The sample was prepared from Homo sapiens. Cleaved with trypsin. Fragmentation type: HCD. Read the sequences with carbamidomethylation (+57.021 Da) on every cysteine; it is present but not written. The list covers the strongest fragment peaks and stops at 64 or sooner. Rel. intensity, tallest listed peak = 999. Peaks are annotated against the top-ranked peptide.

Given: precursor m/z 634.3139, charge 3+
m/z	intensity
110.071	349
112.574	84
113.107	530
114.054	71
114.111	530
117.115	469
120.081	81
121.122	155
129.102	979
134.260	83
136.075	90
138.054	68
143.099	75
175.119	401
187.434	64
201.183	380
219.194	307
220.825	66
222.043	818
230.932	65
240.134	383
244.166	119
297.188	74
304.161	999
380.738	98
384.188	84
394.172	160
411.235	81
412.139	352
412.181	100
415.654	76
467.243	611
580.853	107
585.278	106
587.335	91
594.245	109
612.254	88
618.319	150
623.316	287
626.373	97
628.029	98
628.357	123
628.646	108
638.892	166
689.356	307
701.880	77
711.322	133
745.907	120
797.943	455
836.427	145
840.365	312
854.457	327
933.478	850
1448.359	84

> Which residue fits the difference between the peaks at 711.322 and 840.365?
The spacing of 129.043 matches glutamate (E), whose residue mass is 129.043.

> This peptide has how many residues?
Residues: 16.

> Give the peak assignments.
  175.12 y1 +R
  304.16 y2 +E
  618.32 y5 +AKD
  689.36 y6 +A
  836.43 y7 +F
  933.48 y8 +P
  467.24 y8^2+
  701.88 y12^2+
  412.14 b3 +CNH
  612.25 b5 +SL
  711.32 b6 +V
  840.37 b7 +E
  594.25 b5-18
  110.07 immonium H
  120.08 immonium F

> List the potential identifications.
CNHSLVEKPFAAKDER - 0.99

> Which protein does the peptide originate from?
Four and a half LIM domains protein 5 (FHL5, Q5TD97), residues 72 to 87.